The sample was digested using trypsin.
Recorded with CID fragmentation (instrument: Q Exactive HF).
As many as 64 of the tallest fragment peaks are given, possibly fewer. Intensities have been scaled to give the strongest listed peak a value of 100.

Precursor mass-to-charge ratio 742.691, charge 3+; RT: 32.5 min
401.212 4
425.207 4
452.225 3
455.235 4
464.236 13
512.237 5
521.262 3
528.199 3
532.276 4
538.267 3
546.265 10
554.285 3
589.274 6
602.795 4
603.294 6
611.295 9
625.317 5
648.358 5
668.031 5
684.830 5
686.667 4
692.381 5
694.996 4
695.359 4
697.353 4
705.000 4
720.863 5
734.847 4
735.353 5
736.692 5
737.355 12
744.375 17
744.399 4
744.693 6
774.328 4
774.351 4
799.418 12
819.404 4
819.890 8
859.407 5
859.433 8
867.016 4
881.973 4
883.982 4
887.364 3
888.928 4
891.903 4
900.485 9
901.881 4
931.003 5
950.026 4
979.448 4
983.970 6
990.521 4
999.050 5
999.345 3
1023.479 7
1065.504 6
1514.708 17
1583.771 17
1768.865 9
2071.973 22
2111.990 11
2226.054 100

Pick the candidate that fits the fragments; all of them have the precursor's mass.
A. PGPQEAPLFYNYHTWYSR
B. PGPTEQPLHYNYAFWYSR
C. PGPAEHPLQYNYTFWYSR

C

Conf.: firm
Fragment ions: 425.207 y3 | 611.295 y4 | 859.407 y6 | 819.404 y12^2+ | 2071.973 y16 | 589.274 b6 | 799.418 b8 | 464.236 b9^2+ | 602.795 b11^2+ | 734.847 b13^2+ | 979.448 y15-NH3^2+ | 2111.990 y17-NH3 | 455.235 b9-H2O^2+ | 736.692 parent-H2O^3+ | 2226.054 parent | 603.294 b11^2+ 13C | 735.353 b13^2+ 13C